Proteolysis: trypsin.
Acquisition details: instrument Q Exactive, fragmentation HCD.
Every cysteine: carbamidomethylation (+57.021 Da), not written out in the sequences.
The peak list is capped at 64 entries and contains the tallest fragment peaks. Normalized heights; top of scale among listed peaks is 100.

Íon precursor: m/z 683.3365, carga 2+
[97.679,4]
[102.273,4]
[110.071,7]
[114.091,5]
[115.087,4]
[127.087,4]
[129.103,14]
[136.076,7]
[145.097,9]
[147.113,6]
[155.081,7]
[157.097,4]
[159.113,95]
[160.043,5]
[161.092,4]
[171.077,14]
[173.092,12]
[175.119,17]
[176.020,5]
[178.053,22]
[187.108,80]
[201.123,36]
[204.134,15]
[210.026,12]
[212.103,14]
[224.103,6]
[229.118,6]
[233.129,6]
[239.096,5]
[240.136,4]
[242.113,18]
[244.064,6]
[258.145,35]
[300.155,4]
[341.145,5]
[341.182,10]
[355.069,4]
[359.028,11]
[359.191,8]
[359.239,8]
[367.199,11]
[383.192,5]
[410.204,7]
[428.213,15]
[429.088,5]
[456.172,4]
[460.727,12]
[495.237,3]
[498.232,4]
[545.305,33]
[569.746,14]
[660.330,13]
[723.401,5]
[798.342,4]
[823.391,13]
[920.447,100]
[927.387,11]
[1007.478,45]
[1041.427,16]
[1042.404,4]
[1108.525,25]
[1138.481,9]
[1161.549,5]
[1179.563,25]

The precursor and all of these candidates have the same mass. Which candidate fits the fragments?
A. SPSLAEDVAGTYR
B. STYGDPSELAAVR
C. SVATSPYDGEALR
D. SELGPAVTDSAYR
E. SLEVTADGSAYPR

(C)
Matching b and y ions: 1 for A, 1 for B, 13 for C, 1 for D and 2 for E.

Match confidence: confident, 99%
Labelled peaks: 136.076 (imm Y), 145.097 (int(AT-28)), 155.081 (int(AT-18)), 159.113 (a2), 173.092 (int(AT)), 175.119 (y1), 187.108 (b2), 240.136 (b3-18), 258.145 (b3), 341.182 (b4-18), 359.191 (b4), 359.239 (y3), 428.213 (b5-18), 460.727 (y8^2), 495.237 (y9-18^2), 545.305 (y5), 660.330 (y6), 823.391 (y7), 920.447 (y8), 1007.478 (y9), 1108.525 (y10), 1161.549 (y11-18), 1179.563 (y11)
Probably co-isolated: DIPNEDNAMYGK, 2+, precursor 683.80. Ions: 147.113 (y1), 204.134 (y2), 229.118 (b2), 367.199 (y3), 798.342 (y7), 927.387 (y8), 1041.427 (y9), 1138.481 (y10)